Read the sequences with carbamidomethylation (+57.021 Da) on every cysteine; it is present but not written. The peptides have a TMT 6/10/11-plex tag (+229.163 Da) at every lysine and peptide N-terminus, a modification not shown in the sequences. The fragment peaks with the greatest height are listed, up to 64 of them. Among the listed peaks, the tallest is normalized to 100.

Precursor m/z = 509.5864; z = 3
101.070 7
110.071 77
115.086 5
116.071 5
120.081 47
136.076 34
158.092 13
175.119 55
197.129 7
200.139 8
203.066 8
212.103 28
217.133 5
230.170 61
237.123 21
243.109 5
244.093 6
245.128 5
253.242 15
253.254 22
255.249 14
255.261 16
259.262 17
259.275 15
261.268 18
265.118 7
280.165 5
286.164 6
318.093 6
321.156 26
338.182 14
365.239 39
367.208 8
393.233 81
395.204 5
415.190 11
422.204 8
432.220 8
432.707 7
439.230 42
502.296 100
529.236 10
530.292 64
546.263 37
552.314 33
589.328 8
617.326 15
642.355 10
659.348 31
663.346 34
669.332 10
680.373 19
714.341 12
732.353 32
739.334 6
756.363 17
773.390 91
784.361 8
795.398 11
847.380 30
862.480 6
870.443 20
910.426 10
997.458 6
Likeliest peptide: YHSDDQLTYR
Est. probability: 99%
Competing matches: nothing close
Formula: C64[13C]4H100N17[15N]O22 | Bonds covered: 9 of 9 | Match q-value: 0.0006 | Observed mass: 1525.737 Da
Identified fragments:
101.070 7 imm Q
110.071 77 imm H
115.086 5 n/a
116.071 5 n/a
120.081 47 n/a
136.076 34 imm Y
158.092 13 y1-NH3
175.119 55 y1
197.129 7 n/a
200.139 8 n/a
203.066 8 int SD
212.103 28 n/a
217.133 5 n/a
230.170 61 cleaved tag
237.123 21 int TY-CO
243.109 5 n/a
244.093 6 int DQ
245.128 5 n/a
253.242 15 n/a
253.254 22 n/a
255.249 14 n/a
255.261 16 n/a
259.262 17 n/a
259.275 15 n/a
261.268 18 n/a
265.118 7 int TY
280.165 5 n/a
286.164 6 n/a
318.093 6 int SDD
321.156 26 y2-NH3
338.182 14 y2
365.239 39 a1
367.208 8 n/a
393.233 81 b1
395.204 5 n/a
415.190 11 b5-H2O²⁺
422.204 8 y3-NH3
432.220 8 n/a
432.707 7 n/a
439.230 42 y3
502.296 100 a2
529.236 10 n/a
530.292 64 b2
546.263 37 n/a
552.314 33 y4
589.328 8 a3
617.326 15 b3
642.355 10 n/a
659.348 31 n/a
663.346 34 y5-NH3
669.332 10 n/a
680.373 19 y5
714.341 12 b4-H2O
732.353 32 b4
739.334 6 n/a
756.363 17 n/a
773.390 91 n/a
784.361 8 n/a
795.398 11 y6
847.380 30 b5
862.480 6 n/a
870.443 20 n/a
910.426 10 y7
997.458 6 y8

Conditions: Sample source (organism): Mytilus galloprovincialis. Recorded for this sample: material: oocytes; multiplexed conditions: seawater control, DMSO 1.5 M, ethylene glycol 1.5 M, each cryoprotectant with flash freezing or monitored slow freezing; fraction: 2. Enzymatic digestion was performed using trypsin. Source instrument: LTQ Orbitrap Elite.